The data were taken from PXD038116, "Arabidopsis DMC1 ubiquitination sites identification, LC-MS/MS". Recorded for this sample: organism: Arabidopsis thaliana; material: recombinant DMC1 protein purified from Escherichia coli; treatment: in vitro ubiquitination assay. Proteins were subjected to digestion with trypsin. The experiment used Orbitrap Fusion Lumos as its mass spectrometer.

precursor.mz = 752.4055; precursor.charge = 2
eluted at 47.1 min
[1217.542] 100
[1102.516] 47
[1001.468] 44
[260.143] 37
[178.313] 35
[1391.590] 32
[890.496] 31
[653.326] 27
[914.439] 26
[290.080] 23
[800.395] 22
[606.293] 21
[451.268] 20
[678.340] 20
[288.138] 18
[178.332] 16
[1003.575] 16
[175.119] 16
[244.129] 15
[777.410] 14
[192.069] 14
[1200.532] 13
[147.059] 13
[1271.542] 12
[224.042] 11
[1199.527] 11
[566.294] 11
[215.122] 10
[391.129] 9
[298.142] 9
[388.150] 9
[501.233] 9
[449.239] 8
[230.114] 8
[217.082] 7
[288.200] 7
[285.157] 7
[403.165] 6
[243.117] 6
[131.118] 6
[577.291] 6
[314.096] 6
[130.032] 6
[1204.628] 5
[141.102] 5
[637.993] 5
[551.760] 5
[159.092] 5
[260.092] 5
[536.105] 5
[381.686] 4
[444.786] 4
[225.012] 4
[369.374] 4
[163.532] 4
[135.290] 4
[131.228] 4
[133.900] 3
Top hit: SENGLILVTGATGSGK
Match probability: 0.90
Other candidates: none
Formula: C63H110N18O24 | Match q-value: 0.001 | Neutral mass: 1502.796 Da
Peaks accounted for:
y(5) 449.239
y(7) 577.291
y(8) 678.340
y(9) 777.410
y(10) 890.496
y(11) 1003.575
b(2) 217.082
b(4) 388.150
b(5) 501.233
b(3)-NH3 314.096